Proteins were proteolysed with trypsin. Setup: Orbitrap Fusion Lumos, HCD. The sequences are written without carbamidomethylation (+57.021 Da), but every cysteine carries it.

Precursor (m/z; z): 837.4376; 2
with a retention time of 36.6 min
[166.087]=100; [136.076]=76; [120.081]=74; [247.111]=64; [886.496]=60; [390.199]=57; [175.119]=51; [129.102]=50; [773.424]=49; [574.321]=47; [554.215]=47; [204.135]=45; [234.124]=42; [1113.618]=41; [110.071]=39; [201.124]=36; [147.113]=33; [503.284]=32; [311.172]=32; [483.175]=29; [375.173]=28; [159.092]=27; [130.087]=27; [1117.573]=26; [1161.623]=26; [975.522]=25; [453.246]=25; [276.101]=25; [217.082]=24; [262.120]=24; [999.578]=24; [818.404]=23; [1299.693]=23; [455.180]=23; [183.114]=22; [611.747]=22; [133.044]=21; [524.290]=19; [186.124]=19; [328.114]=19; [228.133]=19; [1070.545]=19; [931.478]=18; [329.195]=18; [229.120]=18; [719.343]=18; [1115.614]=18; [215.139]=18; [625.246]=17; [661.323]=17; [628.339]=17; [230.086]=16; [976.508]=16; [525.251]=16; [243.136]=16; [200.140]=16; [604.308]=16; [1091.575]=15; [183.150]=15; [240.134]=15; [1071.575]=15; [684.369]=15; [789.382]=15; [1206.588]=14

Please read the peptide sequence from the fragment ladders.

Since the precursor at m/z 837.4376 has charge 2+, its neutral mass is 1672.861 Da.

In the y series, reading runs from the C-terminus and begins at water plus a proton (19.018):
y1 147.113: +128.095 = K
y2 204.135: +57.022 = G
y ion 390.199: +186.064 = maybe W, or A + D, or E + G; order not shown
y ion 503.284: +113.085 = L/I
y ion 574.321: +71.037 = A
y ion 773.424: +199.103 = maybe A + Q; order not shown
y ion 886.496: +113.072 = L/I
y ion 999.578: +113.082 = L/I
y ion 1113.618: +114.040 = N
y ion 1299.693: +186.075 = W
Remainder from the last y ion to MH+: 374.17 = a gap, left open

Take a proton (1.007) as the start and read the b series from the N-terminus:
b2 247.111: +246.104 = maybe M(+15.99) + V; order not shown
b3 375.173: +128.062 = Q

Sequence with mass gaps: {246.104}QWNLL{199.103}AL{186.064}GK. Any L could be I.

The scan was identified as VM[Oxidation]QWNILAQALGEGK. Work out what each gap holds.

Gap 246.104 -> VM[Oxidation] (246.104)
Gap 199.103 -> AQ (199.096)
Gap 186.064 -> GE (186.064)
The whole peptide comes to 1672.861 Da, against 1672.861 measured.

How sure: 99%
Marked peaks: 247.111 is b2 | 886.496 is y9 | 390.199 is y4 | 129.102 is y1-H2O | 773.424 is y8 | 574.321 is y6 | 204.135 is y2 | 1113.618 is y11 | 147.113 is y1 | 503.284 is y5 | 311.172 is b3-CH4SO | 375.173 is b3 | 159.092 is imm(W) | 130.087 is y1-NH3 | 999.578 is y10 | 1299.693 is y12 | 183.114 is b2-CH4SO | 186.124 is y2-H2O | 684.369 is y7-H2O